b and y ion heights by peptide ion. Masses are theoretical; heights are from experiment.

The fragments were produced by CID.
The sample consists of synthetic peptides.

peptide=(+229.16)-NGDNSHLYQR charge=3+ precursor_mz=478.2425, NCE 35
<pre>
mass 459.233, I 100, assignment y7²⁺
mass 466.241, I 97, assignment y3
mass 579.325, I 85, assignment y4
mass 427.701, I 68, assignment b6²⁺
mass 516.262, I 59, assignment b3
mass 717.336, I 52, assignment b5
mass 630.304, I 37, assignment b4
mass 401.235, I 25, assignment b2
mass 716.384, I 21, assignment y5
mass 565.775, I 17, assignment b8²⁺
mass 484.243, I 15, assignment b7²⁺
mass 402.212, I 13, assignment y6²⁺
mass 175.119, I 10, assignment y1
mass 303.178, I 9, assignment y2
mass 629.804, I 8, assignment b9²⁺
mass 344.213, I 3, assignment b1
mass 545.257, I 3, assignment y9²⁺
mass 803.416, I 2, assignment y6
mass 854.395, I 2, assignment b6
mass 290.166, I 1, assignment y4²⁺
</pre>

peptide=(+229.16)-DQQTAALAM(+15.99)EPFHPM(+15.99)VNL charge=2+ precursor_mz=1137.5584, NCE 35
<pre>
mass 1685.815, I 100, assignment b13
mass 957.520, I 84, assignment b7
mass 1304.635, I 78, assignment b10
mass 970.482, I 74, assignment y8
mass 844.436, I 64, assignment b6
mass 589.301, I 62, assignment y5
mass 1028.557, I 58, assignment b8
mass 843.411, I 57, assignment b13²⁺
mass 1014.990, I 42, assignment b16²⁺
mass 773.399, I 37, assignment b5
mass 1072.011, I 30, assignment b17²⁺
mass 965.455, I 28, assignment b15²⁺
mass 1548.757, I 27, assignment b12
mass 1175.593, I 23, assignment b9
mass 1317.597, I 23, assignment y11
mass 702.362, I 20, assignment b4
mass 601.314, I 19, assignment b3
mass 345.197, I 17, assignment b1
mass 726.360, I 15, assignment y6
mass 1430.681, I 14, assignment y12
mass 1099.524, I 12, assignment y9
mass 1501.718, I 12, assignment y13
mass 891.938, I 10, assignment b14²⁺
mass 1246.559, I 10, assignment y10
mass 473.256, I 9, assignment b2
mass 901.434, I 7, assignment y16²⁺
mass 1572.755, I 7, assignment y14
mass 1929.904, I 5, assignment b15
mass 659.302, I 4, assignment y11²⁺
mass 715.844, I 4, assignment y12²⁺
mass 1401.688, I 4, assignment b11
mass 1673.803, I 4, assignment y15
mass 1801.861, I 4, assignment y16
mass 786.881, I 2, assignment y14²⁺
mass 837.405, I 2, assignment y15²⁺
mass 873.429, I 2, assignment y7
</pre>

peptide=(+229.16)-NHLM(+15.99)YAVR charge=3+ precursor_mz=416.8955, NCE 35
<pre>
mass 481.272, I 100, assignment b2
mass 508.288, I 85, assignment y4
mass 384.707, I 46, assignment y6²⁺
mass 371.199, I 41, assignment b4²⁺
mass 297.682, I 38, assignment b3²⁺
mass 655.323, I 37, assignment y5
mass 241.140, I 21, assignment b2²⁺
mass 453.237, I 19, assignment y7²⁺
mass 345.224, I 15, assignment y3
mass 344.213, I 10, assignment b1
mass 488.250, I 10, assignment b6²⁺
mass 452.731, I 8, assignment b5²⁺
mass 175.119, I 6, assignment y1
mass 594.356, I 6, assignment b3
mass 328.165, I 5, assignment y5²⁺
mass 274.187, I 4, assignment y2
mass 537.784, I 4, assignment b7²⁺
mass 768.407, I 3, assignment y6
</pre>

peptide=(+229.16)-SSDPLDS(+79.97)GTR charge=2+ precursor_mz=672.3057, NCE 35
<pre>
mass 519.261, I 100, assignment b3
mass 825.350, I 45, assignment y7
mass 615.213, I 32, assignment y5
mass 728.297, I 27, assignment y6
mass 844.425, I 21, assignment b6
mass 333.188, I 14, assignment y3
mass 500.186, I 14, assignment y4
mass 616.314, I 8, assignment b4
mass 729.398, I 8, assignment b5
mass 1068.445, I 4, assignment b8
mass 1169.492, I 4, assignment b9
mass 514.208, I 3, assignment y9²⁺
mass 317.202, I 2, assignment b1
mass 404.234, I 2, assignment b2
mass 1027.409, I 2, assignment y9
mass 413.179, I 1, assignment y7²⁺
mass 470.692, I 1, assignment y8²⁺
</pre>